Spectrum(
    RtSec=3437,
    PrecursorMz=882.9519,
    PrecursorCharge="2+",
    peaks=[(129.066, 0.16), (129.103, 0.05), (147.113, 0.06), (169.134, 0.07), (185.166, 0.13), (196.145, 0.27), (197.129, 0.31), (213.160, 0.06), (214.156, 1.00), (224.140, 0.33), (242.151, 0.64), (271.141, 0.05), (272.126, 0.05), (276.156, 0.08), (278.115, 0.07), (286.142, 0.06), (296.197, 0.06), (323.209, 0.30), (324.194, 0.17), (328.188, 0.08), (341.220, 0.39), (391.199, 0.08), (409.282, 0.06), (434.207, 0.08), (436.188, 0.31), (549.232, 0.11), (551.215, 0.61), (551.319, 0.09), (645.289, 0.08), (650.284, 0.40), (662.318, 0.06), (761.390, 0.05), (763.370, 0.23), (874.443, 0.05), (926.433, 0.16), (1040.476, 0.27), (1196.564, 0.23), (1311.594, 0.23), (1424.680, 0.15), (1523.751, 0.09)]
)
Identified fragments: 147.113: y1 +K, 276.156: y2 +E, 436.188: y3 +C[Carbamidomethyl], 551.215: y4 +D, 650.284: y5 +V, 763.370: y6 +L, 926.433: y7 +Y, 1040.476: y8 +N, 1196.564: y10 +GV, 1311.594: y11 +D, 1424.680: y12 +I, 1523.751: y13 +V, 242.151: b2 +QI, 341.220: b3 +V, 129.103: y1-H2O, 224.140: b2-H2O, 323.209: b3-H2O, 324.194: b3-NH3, 551.319: b5-H2O, 214.156: a2, 874.443: parent-NH3^2, 185.166: int(IV-CO), 213.160: int(IV), 271.141: int(GVN), 272.126: int(DGV), 278.115: int(NY), 286.142: int(IDG), 328.188: int(VID), 391.199: int(NYL), 434.207: int(GVNY)
Top hit: QIVIDGVNYLVDC[Carbamidomethyl]EK
ID confidence: 99%
Molecular formula: C77H125N19O26S; Monoisotopic mass: 1763.8764 Da; Error: +7.3 ppm; Intensity explained: 84%; Cleavages seen: 12 of 14; Observed mass: 1763.889 Da; Residues the ladder does not order: Q1-I2, G6-V7

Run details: The specimen is from Homo sapiens. The fragments were produced by HCD.